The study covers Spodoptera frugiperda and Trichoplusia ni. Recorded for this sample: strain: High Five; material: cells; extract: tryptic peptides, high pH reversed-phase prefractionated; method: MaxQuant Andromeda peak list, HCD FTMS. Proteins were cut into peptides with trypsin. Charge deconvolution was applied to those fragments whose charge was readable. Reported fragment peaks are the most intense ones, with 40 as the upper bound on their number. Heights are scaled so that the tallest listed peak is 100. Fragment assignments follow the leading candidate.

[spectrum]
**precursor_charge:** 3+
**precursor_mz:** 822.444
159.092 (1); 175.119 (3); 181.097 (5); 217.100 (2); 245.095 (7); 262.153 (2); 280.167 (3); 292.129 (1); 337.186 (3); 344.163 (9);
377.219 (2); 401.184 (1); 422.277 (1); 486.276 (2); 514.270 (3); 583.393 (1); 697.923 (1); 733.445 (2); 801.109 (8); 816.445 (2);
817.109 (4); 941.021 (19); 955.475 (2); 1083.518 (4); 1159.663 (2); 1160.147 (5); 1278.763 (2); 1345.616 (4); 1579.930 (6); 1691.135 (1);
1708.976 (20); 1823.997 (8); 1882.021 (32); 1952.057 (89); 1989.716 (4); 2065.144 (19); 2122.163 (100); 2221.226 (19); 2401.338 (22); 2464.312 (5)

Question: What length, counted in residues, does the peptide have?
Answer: Peptide length = 24 residues.

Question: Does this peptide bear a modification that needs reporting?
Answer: Yes; oxidation on M1.

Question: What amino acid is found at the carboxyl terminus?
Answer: Arginine, i.e. R.

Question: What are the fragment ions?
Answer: 175.119 y1 +R, 583.393 y5, 697.923 y13 2+, 733.445 y14 2+ +A, 1579.930 y15 +N, 1708.976 y16 +E, 1823.997 y17 +D, 941.021 y18 2+ +G, 1952.057 y19 +A, 2065.144 y20 +I, 2122.163 y21 +G, 2221.226 y22 +V, 245.095 b2 +M[+15.9949]P, 344.163 b3 +V, 401.184 b4 +G, 514.270 b5 +I, 1278.763 y12-NH3, 181.097 b2-CH4SO, 280.167 b3-CH4SO, 337.186 b4-CH4SO, 217.100 a2, 486.276 a5, 801.109 prec-CH4SO 3+, 816.445 prec-H2O 3+

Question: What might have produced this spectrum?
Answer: M[+15.9949]PVGIAGDENAVVTGELGRPLVVR
Probability: 99%

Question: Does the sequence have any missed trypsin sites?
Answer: Missed sites: 0.

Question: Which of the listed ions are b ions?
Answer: b2, b3, b4 and b5.

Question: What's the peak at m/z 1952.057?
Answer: At m/z 1952.057 the ion is y19, which denotes the last 19 residues (AGDENAVVTGELGRPLVVR), charge 1+.

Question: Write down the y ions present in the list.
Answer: y1, y5, y13, y14, y15, y16, y17, y18, y19, y20, y21 and y22.